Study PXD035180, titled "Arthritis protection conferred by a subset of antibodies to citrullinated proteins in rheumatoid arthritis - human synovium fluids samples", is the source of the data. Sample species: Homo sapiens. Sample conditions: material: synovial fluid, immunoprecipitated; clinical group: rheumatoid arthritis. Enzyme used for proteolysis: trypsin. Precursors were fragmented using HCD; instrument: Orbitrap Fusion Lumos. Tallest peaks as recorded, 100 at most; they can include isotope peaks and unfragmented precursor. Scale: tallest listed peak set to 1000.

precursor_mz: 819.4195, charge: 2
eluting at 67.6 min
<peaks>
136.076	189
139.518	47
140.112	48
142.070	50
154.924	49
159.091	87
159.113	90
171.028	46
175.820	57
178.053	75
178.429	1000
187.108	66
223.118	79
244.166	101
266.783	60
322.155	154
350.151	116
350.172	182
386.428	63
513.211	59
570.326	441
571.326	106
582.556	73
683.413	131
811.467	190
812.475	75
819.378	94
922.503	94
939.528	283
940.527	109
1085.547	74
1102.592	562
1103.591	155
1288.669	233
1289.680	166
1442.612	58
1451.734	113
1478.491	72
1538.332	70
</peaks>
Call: YVSWYQQLPGTAPK, very strong
Chemical formula: C78H112N18O21
Monoisotopic mass: 1636.8249 Da
Intensity explained: 62%
Observed mass: 1636.824 Da
Peptide ends: one end was not made by the enzyme
Order taken from the database: Y1-S3, P9-A12, P13-K14
Fragment matches: 136.076 immonium Y, 159.091 immonium W, 159.113 int VS-CO, 187.108 int VS, 244.166 y2, 322.155 int WY-CO, 350.151 int WY, 350.172 b3, 570.326 y6, 571.326 y6 13C, 683.413 y7, 811.467 y8, 812.475 y8 13C, 922.503 y9-NH3, 939.528 y9, 940.527 y9 13C, 1102.592 y10, 1103.591 y10 13C, 1288.669 y11, 1289.680 y11 13C